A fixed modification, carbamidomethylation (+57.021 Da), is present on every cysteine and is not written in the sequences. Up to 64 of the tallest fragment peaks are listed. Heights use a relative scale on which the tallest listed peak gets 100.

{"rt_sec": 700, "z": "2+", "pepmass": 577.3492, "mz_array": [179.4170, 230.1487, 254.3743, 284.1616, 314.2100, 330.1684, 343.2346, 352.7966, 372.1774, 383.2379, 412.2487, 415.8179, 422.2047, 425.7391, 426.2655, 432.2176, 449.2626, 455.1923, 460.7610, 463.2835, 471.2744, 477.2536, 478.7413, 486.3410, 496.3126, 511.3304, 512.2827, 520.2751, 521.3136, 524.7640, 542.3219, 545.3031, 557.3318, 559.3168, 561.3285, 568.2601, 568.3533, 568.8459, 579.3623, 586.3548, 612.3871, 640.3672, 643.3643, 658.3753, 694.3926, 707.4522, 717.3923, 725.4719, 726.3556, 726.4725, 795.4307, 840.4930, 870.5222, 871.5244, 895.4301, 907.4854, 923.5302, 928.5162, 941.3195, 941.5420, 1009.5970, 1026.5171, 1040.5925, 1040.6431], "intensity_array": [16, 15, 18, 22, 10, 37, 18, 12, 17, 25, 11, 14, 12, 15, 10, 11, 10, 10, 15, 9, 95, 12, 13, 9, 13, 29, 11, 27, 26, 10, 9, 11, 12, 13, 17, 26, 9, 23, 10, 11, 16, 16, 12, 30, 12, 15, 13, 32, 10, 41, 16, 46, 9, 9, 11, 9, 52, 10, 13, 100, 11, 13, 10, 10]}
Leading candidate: IVTDLTKVHK
Estimated confidence: possible
Lower-ranked matches: LVTDLTKVHK (possible)
Observed mass: 1152.684 Da
Peak identities under the best match: y3 = 383.2379, y4 = 511.3304, y5 = 612.3871, y6 = 725.4719, y7 = 840.4930, y8 = 941.5420, y8(2+) = 471.2744, y9 = 1040.5925, b3 = 314.2100, b5 = 542.3219, b6 = 643.3643, b8 = 870.5222, y6-18 = 707.4522, y8-18 = 923.5302, precursor-18(2+) = 568.3533, precursor-17(2+) = 568.8459, internal-TK = 230.1487, internal-TDL = 330.1684, internal-LTK = 343.2346, b8 13C = 871.5244

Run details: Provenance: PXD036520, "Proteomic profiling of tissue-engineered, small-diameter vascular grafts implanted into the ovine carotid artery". This one is from Ovis aries. The peptides result from digestion with trypsin. Instrument = timsTOF Pro.